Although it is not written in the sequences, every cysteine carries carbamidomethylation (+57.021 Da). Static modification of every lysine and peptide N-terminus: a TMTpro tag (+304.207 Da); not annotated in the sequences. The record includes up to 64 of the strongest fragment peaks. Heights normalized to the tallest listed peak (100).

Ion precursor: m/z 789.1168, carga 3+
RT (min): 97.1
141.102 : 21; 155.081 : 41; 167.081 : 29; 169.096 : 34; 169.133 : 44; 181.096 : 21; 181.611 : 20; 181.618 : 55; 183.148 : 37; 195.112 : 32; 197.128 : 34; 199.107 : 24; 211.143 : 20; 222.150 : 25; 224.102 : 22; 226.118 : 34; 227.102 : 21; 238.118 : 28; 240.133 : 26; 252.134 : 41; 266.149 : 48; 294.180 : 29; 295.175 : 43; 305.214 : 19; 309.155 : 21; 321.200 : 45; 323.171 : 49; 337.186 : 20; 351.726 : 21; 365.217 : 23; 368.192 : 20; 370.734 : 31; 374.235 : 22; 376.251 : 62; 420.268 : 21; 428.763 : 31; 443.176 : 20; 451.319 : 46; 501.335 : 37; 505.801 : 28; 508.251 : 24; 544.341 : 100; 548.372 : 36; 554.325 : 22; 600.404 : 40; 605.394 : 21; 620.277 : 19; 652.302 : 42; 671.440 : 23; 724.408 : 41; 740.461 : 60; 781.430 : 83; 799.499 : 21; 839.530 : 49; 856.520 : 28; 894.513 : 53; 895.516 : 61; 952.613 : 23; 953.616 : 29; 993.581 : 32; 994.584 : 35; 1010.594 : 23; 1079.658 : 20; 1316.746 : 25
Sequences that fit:
1. APAPVVLGS[Phospho]PVVLGPPVGQAR (prob. 90%)
Elemental formula: C99[13C]7H179N26[15N]2O30P
Calculated monoisotopic mass: 2364.3255 Da
Error: +1.3 ppm
Matched intensity: 35%
Bonds covered: 9 of 20
Protein: Zinc finger protein 574 (ZNF574, Q6ZN55)
Location: 156-176
Species: Homo sapiens
Order taken from the database: P2-A3, P4-V5, G8-V11, P15-R21
Explained peaks: y7 (724.408), y8 (781.430), y9 (894.513), y10 (993.581), b1 (376.251), b3 (544.341), b5 (740.461), b6 (839.530), b7 (952.613), GPP internal (252.134), PAP internal (266.149), PPV internal (294.180), PAPV internal (365.217), intact tag (305.214), y9 iso1 (895.516), y10 iso1 (994.584)

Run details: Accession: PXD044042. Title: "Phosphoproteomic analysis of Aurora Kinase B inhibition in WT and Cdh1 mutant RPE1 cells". The sample was taken from Homo sapiens. The study asks how inhibition of Aurora kinase B with barasertib changes protein phosphorylation in wild-type and Cdh1 mutant RPE1 cells. Conditions were multiplexed with TMT16 labelling, and phosphopeptides were enriched and analysed; both runs hold the pooled labelled mix. Experimental condition: strain: RPE1; material: cells; tmt mix: wild type and Cdh1 mutant, barasertib and untreated. The proteins underwent trypsin digestion. The spectra come from Orbitrap Eclipse, and fragmentation was by HCD.